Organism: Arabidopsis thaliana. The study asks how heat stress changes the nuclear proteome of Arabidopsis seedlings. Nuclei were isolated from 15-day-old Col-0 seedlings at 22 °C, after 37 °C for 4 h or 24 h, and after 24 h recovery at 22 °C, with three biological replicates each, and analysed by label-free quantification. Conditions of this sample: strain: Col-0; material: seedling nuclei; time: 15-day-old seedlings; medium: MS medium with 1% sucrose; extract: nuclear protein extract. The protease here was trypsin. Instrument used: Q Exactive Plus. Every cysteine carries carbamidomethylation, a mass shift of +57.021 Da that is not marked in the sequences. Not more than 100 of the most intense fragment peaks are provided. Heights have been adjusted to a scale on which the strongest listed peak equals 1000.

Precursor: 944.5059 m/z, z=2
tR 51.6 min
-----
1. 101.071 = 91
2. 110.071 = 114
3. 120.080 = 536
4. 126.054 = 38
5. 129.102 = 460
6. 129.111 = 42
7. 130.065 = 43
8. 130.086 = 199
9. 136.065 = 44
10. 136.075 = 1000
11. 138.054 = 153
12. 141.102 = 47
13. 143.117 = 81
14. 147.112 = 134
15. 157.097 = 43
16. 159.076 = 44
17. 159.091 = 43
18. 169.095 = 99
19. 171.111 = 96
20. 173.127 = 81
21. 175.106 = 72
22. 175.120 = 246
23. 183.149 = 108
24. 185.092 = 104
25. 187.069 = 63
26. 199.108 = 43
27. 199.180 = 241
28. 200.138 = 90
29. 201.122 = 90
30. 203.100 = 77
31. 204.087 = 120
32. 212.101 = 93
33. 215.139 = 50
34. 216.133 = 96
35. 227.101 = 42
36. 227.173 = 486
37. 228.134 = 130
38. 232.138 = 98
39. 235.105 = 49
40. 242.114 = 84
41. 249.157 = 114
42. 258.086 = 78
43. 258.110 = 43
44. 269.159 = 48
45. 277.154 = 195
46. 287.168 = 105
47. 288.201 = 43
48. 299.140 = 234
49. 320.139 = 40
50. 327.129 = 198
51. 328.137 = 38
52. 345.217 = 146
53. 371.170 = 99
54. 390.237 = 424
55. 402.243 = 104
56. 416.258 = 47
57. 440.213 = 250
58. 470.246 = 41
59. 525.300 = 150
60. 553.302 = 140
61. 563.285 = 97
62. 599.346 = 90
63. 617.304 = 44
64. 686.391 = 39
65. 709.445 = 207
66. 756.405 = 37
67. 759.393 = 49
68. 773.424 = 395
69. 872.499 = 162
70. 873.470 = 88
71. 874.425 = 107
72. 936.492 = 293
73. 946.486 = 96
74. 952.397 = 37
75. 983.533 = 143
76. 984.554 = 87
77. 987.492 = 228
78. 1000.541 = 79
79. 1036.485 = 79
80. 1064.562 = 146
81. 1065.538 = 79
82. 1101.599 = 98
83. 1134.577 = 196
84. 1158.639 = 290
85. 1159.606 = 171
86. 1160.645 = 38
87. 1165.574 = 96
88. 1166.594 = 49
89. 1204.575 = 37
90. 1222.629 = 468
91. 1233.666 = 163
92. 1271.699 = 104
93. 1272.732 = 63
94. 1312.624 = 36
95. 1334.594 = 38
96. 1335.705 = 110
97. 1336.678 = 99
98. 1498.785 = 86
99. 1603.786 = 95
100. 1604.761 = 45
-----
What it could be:
1. LLYYLGTQYPIM(ox)GALR, probability 99%
Molecular formula: C89H138N20O23S
Precursor error: +0.4 ppm
Intensity explained: 37%
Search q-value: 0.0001
Observed mass: 1886.997 Da
Order not fixed by the main ion series: G6-T7, P10-M12, G13-A14
Labelled peaks:
101.07,immonium Q
136.08,immonium Y
175.12,y1
199.18,a2
227.17,b2
288.20,y2
390.24,b3
416.26,y4
440.21,int. LYY
553.30,b4
756.41,y7-NH3
773.42,y7
872.50,y8-CH4SO
936.49,y8
1064.56,y9
1101.60,y10-CH4SO
1222.63,y11
1271.70,y12-CH4SO
1335.71,y12
1498.79,y13